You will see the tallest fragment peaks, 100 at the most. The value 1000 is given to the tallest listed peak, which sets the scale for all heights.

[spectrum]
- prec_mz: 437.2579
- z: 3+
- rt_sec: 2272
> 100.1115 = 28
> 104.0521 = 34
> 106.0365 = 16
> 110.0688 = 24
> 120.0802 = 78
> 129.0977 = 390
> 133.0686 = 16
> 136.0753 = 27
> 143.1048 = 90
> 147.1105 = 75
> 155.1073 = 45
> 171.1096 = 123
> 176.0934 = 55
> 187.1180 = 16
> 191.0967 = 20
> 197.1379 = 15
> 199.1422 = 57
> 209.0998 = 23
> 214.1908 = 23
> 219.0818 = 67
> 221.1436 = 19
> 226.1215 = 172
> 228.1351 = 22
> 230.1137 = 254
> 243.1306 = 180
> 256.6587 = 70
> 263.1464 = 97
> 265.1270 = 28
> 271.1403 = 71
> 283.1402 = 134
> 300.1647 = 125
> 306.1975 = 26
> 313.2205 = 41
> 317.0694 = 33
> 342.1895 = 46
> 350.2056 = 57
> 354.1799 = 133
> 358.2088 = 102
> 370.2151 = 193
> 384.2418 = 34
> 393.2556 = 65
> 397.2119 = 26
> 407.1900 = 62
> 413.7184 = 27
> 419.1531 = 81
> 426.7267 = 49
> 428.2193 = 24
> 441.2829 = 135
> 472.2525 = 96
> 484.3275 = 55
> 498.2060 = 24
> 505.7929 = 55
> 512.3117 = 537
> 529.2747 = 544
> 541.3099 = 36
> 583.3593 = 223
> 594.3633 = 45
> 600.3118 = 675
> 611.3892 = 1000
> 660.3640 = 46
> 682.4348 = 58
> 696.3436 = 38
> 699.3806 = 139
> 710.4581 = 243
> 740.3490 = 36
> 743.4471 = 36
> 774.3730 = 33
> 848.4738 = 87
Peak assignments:
m/z 230.11: y2
m/z 358.21: y3
m/z 472.25: y4
m/z 529.27: y5
m/z 600.31: y6
m/z 699.38: y7
m/z 441.28: b4
m/z 221.14: b4^2
m/z 611.39: b6
m/z 306.20: b6^2
m/z 710.46: b7
m/z 594.36: b6-NH3
m/z 214.19: a2
m/z 228.14: internal VAG
m/z 271.14: internal QAA
m/z 300.16: internal GNK
Rank 1: KIQAAVVAGNKPN, 99%
Modified residues: none
Chemical formula: C57H100N18O17
Theoretical neutral mass: 1308.7514 Da
Explained intensity: 47%
Bonds covered: 7 of 12
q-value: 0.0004
Source protein: Fatty-acid and retinol-binding protein 1 (HPBE_LOCUS23575, A0A183GLK6)
Residues: 115-127
Taxon: Heligmosomoides polygyrus
Neutral mass: 1308.752 Da
Cleavage: one end was not made by the enzyme
Order not shown by the fragments: K1-A4, A5-V6, P12-N13

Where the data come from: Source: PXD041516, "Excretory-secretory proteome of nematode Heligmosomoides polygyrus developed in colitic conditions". Material from Heligmosomoides polygyrus bakeri was analysed. Sample details: material: excretory-secretory products; time: L4 stage (6 days post infection). The sample was digested using trypsin. The mass spectrometer used for acquisition was LTQ Orbitrap Elite.